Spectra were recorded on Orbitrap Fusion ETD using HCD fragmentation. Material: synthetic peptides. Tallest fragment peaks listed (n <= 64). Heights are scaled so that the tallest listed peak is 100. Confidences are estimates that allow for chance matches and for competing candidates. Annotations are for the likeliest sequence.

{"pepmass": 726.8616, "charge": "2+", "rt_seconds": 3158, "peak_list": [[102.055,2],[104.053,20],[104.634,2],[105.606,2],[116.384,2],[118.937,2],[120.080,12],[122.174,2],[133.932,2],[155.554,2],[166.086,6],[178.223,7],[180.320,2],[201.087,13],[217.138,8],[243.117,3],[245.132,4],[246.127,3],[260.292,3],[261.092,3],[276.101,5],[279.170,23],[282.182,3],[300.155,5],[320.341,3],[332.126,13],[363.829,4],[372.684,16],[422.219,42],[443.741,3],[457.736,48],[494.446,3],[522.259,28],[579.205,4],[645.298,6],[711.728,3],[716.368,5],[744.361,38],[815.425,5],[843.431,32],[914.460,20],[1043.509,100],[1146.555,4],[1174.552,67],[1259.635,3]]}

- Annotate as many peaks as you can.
  y1 at 166.086 | y2 at 279.170 | b6 at 645.298 | b7 at 744.361 | b7++ at 372.684 | b8 at 843.431 | b8++ at 422.219 | b9 at 914.460 | b9++ at 457.736 | b10 at 1043.509 | b10++ at 522.259 | b11 at 1174.552 | a7 at 716.368 | a11 at 1146.555 | internal AE at 201.087 | internal ML-CO at 217.138 | internal ML at 245.132 | internal EM at 261.092 | internal VAE at 300.155 | internal AEM at 332.126 | E immonium at 102.055 | M immonium at 104.053 | F immonium at 120.080

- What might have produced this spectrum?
  DRSSAQVVAEMLF (99%)

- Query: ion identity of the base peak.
  You are looking at b10 at m/z 1043.509, which corresponds to the first 10 residues (DRSSAQVVAE), charge 1+.

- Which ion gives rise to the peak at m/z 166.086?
  m/z 166.086 is labelled y1, which refers to the last residue (F), charge 1+.

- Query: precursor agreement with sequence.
  Taking 726.8612 as the calculated m/z, the error equals +0.5 ppm.

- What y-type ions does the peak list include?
  y1 and y2.